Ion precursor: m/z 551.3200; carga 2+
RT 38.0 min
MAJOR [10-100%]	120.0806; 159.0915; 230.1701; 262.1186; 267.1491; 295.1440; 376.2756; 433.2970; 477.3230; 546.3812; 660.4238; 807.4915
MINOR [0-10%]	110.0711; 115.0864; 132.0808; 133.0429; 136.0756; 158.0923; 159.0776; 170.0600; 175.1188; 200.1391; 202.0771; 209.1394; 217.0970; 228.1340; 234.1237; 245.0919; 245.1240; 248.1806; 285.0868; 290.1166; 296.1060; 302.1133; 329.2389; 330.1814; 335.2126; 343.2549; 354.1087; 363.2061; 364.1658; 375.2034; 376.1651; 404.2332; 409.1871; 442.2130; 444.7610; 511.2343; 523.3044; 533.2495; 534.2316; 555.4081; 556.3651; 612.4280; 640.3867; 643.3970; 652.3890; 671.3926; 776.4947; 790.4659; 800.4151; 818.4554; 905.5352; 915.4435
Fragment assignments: {"376.28": "y1", "433.30": "y2", "546.38": "y3", "660.42": "y4", "807.49": "y5", "295.14": "b2", "442.21": "b3", "643.40": "y4-NH3", "790.47": "y5-NH3", "267.15": "a2", "200.14": "int. NL-CO", "228.13": "int. NL", "234.12": "int. FN-CO", "262.12": "int. FN", "375.20": "int. FNL", "409.19": "int. FFN", "120.08": "immonium F", "230.17": "whole tag"}
Rank 1: FFFNLGK(tmt), 98%
Modifications: a TMT 6/10/11-plex tag on K7
Molecular formula: C53[13C]4H81N10[15N]O11
Theoretical neutral mass: 1100.6222 Da
Share of listed intensity explained: 70%
Bond coverage: 5 of 6
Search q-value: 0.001
Observed mass: 1100.625 Da
Order not shown by the fragments: none

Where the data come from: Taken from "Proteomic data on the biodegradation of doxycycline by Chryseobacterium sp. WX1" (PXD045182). The sample material stems from Chryseobacterium sp. P567. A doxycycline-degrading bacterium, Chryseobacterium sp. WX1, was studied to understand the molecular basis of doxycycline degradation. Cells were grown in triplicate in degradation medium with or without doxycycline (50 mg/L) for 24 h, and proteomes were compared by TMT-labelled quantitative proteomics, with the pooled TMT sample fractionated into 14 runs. Recorded for this sample: strain: WX1; material: cells; time: 24 h; medium: doxycycline degradation medium. The digestion used trypsin. Which instrument and fragmentation? Orbitrap Exploris 480 and HCD.